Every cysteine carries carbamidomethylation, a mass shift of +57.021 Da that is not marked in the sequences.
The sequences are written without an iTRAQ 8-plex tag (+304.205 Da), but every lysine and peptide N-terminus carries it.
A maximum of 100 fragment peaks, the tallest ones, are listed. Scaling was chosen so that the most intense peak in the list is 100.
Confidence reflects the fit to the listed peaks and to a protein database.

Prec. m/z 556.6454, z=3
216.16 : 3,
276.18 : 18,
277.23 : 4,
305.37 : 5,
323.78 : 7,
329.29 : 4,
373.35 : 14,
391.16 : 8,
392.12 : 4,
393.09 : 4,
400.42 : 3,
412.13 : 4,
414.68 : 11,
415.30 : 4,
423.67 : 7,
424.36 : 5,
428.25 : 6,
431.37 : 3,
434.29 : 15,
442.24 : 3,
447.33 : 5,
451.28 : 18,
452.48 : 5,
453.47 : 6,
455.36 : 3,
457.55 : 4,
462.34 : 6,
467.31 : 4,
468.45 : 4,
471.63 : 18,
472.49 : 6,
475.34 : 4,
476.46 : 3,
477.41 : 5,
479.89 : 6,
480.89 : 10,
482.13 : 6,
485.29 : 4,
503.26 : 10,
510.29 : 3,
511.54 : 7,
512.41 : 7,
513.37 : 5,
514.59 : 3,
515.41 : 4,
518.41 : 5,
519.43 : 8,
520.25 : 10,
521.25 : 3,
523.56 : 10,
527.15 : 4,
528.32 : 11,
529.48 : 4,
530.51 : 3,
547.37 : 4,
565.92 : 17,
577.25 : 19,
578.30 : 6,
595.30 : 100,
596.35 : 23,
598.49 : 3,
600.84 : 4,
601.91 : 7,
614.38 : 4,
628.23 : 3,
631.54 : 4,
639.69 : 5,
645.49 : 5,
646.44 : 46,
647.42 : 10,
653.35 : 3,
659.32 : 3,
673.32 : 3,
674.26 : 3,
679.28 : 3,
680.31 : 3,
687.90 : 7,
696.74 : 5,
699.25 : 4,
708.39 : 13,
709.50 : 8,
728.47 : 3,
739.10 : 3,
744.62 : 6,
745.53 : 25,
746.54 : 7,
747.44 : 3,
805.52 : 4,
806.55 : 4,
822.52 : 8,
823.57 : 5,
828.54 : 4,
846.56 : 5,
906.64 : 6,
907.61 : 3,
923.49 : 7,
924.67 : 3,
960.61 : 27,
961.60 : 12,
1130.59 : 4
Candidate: ELVVTNLGFDTR
ID confidence: 99%
Modified residues: only the fixed ones; Formula: C67[13C]7H122N19[15N]O23; Calculated monoisotopic mass: 1666.9197 Da; Intensity explained: 56%; Cleavages seen: 10 of 11; Neutral mass: 1666.914 Da; Order not shown by the fragments: T11-R12
Interpreted peaks: y2 = 276.18 | y3 = 391.16 | y5 = 595.30 | y6 = 708.39 | y7 = 822.52 | y8 = 923.49 | b1 = 434.29 | b2 = 547.37 | b3 = 646.44 | b4 = 745.53 | b5 = 846.56 | b6 = 960.61 | b6^2 = 480.89 | b8^2 = 565.92 | y4-H2O = 520.25 | y5-H2O = 577.25 | b5-H2O = 828.54 | b7-H2O^2 = 528.32 | a2 = 519.43 | b4^2 or y3-H2O = 373.35 | y9-NH3^2 or y9-H2O^2 = 503.26 | y5 M+1 = 596.35 | b3 M+1 = 647.42 | y6 M+1 = 709.50 | b4 M+1 = 746.54 | y7 M+1 = 823.57 | y8 M+1 = 924.67 | b6 M+1 = 961.60

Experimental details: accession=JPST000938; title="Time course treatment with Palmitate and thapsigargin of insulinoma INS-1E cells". Biological source: Rattus rattus. Sample details: material: INS-1E insulinoma cells; strain: INS-1E. Protease used: trypsin. Instrument: LTQ Orbitrap Velos (fragmentation by CID). Fragment m/z values are accurate only to about 0.5.